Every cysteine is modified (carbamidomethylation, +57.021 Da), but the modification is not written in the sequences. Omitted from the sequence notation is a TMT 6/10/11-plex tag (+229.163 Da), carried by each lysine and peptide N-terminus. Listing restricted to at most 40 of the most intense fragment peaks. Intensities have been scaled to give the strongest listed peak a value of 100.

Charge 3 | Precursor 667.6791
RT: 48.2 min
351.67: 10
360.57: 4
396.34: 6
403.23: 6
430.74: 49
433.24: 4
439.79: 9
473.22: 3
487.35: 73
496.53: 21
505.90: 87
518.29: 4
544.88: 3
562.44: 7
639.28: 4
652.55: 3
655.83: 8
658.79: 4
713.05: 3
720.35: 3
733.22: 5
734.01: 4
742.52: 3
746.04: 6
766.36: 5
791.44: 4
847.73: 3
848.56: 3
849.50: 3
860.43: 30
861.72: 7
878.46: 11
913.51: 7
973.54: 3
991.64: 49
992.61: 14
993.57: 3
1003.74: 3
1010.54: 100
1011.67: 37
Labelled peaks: y3+ at 403.23, y4+ at 518.29, y6+ at 766.36, y7+ at 913.51, y8+ at 1010.54, y8++ at 505.90, y9++ at 562.44, b4+ at 720.35, b5+ at 791.44, b6+ at 878.46, b6++ at 439.79, b7+ at 991.64, b7++ at 496.53, b8++ at 544.88, b11++ at 742.52, b13++ at 849.50, b6-H2O+ at 860.43, b7-H2O+ at 973.54, b7-H2O++ at 487.35, b7+ 13C at 992.61, y8+ 13C at 1011.67
Shortlist:
1. ELTM(ox)ASLPFTFDVER - 99%
Elemental formula: C87[13C]4H142N19[15N]O28S
Explained intensity: 79%
Bond coverage: 9 of 14
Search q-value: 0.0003
Protein: 5'-3' exoribonuclease 2 (XRN2, Q9H0D6)
Order not fixed by the main ion series: E1-M4, T10-F11, E14-R15

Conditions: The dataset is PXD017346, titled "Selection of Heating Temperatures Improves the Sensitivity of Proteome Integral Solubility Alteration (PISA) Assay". Sample organism: Homo sapiens. Recorded for this sample: material: cell line lysate. Digestion was done with trypsin. MS2 spectra: CID, acquired on Orbitrap Fusion. The fragment scans are low resolution (about ±0.5 m/z).